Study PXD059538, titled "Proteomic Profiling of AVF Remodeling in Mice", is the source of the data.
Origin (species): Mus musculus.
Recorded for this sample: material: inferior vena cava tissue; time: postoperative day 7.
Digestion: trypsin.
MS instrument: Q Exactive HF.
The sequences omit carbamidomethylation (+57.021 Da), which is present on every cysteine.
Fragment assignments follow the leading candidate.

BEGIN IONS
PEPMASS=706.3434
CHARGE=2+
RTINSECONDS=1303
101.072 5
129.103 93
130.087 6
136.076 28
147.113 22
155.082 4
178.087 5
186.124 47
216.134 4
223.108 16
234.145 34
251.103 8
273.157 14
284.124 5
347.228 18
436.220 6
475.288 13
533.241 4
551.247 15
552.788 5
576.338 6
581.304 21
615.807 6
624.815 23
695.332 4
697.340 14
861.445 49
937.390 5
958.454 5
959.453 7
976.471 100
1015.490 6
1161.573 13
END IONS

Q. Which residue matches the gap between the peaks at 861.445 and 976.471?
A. Gap 115.026: aspartate (D), residue mass 115.027.

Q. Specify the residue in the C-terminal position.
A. The residue is lysine (K).

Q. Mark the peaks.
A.
* 147.113 = y1 +K
* 234.145 = y2 +S
* 347.228 = y3 +L
* 475.288 = y4 +Q
* 576.338 = y5 +T
* 861.445 = y8 +GNN
* 976.471 = y9 +D
* 552.788 = y10 2+ +K
* 581.304 = y11 2+ +G
* 624.815 = y12 2+ +S
* 251.103 = b2 +YS
* 436.220 = b4 +GK
* 551.247 = b5 +D
* 533.241 = b10 2+
* 129.103 = y1-H2O
* 130.087 = y1-NH3
* 216.134 = y2-H2O
* 958.454 = y9-H2O
* 959.453 = y9-NH3
* 615.807 = y12-H2O 2+
* 223.108 = a2
* 697.340 = prec-H2O 2+
* 186.124 = int(GK)
* 273.157 = int(SGK)
* 101.072 = Q immonium
* 136.076 = Y immonium

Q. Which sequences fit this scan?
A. YSGKDGNNTQLSK
Assignment confidence: 99%

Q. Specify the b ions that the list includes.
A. b2, b4, b5 and b10.

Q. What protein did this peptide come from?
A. Protein S100-A11 (S100a11, P50543), residues 19 to 31.